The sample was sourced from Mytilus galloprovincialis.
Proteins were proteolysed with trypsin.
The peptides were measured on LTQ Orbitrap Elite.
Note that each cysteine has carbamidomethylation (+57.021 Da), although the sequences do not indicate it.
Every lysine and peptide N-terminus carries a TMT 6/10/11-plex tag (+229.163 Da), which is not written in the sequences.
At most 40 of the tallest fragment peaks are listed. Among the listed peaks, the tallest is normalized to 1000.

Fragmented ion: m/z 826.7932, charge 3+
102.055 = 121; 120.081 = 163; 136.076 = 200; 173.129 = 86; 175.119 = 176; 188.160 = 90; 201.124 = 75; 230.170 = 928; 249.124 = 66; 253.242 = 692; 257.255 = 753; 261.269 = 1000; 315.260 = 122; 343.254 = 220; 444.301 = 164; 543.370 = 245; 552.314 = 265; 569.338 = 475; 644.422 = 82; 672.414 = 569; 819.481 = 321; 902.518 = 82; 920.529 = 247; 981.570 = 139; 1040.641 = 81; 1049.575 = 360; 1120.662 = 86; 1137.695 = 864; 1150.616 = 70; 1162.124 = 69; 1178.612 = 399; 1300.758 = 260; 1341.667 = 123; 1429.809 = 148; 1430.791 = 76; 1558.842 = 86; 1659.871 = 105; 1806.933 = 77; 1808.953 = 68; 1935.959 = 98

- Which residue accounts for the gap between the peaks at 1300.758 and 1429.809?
  It works out to 129.051, which fits glutamate (E) (residue mass 129.043).

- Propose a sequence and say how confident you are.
  LTVEFTEEYPNKPPTVR
Confidence: 0.99

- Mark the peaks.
  immonium E (102.055) | immonium F (120.081) | immonium Y (136.076) | internal TV-CO (173.129) | y1 (175.119) | internal TV (201.124) | tag ion (230.170) | internal FT (249.124) | a1 (315.260) | b1 (343.254) | b2 (444.301) | b3 (543.370) | y5-NH3 (552.314) | y5 (569.338) | a4 (644.422) | b4 (672.414) | b5 (819.481) | b6-H2O (902.518) | b6 (920.529) | y7 (1040.641) | b7 (1049.575) | y8-NH3 (1120.662) | y8 (1137.695) | a8 (1150.616) | b8 (1178.612) | y9 (1300.758) | b9 (1341.667) | y10 (1429.809) | y11 (1558.842)